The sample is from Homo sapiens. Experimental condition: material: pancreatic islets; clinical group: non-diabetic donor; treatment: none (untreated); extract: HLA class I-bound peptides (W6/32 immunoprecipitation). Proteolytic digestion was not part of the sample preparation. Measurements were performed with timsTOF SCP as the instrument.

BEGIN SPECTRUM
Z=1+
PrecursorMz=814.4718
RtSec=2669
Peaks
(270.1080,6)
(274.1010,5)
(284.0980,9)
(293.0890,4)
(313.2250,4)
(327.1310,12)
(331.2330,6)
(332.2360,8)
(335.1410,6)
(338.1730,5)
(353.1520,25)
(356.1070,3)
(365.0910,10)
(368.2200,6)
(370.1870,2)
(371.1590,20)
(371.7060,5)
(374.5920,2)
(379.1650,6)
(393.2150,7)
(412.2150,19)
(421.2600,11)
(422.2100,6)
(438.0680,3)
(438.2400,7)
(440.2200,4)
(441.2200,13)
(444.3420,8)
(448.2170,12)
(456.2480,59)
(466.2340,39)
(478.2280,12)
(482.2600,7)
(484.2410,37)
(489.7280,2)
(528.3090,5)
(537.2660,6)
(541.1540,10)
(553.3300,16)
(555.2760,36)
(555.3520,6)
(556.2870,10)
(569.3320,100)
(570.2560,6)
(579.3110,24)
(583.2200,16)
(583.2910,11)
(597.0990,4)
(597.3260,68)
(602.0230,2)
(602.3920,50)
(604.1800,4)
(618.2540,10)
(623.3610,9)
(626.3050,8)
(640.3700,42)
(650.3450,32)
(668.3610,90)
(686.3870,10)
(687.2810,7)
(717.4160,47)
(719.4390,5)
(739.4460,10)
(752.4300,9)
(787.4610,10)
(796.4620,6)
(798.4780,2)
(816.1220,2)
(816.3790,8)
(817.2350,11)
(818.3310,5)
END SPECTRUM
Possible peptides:
* PDGTLLAK (confidence 99%)
Precursor mass error: +6.0 ppm; Intensity explained: 61%; Cleavages seen: 7 of 7; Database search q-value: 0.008; Protein match: Omega-amidase NIT2 (NIT2, Q9NQR4); Organism: Homo sapiens; Measured neutral mass: 813.465 Da
Fragment assignments: 331.23 [y3]; 602.39 [y6]; 717.42 [y7]; 270.11 [b3]; 371.16 [b4]; 484.24 [b5]; 597.33 [b6]; 668.36 [b7]; 313.23 [y3-H2O]; 353.15 [b4-H2O]; 466.23 [b5-H2O]; 579.31 [b6-H2O]; 650.35 [b7-H2O]; 456.25 [a5]; 569.33 [a6]; 640.37 [a7]; 796.46 [p-H2O]; 274.10 [int(DGT)]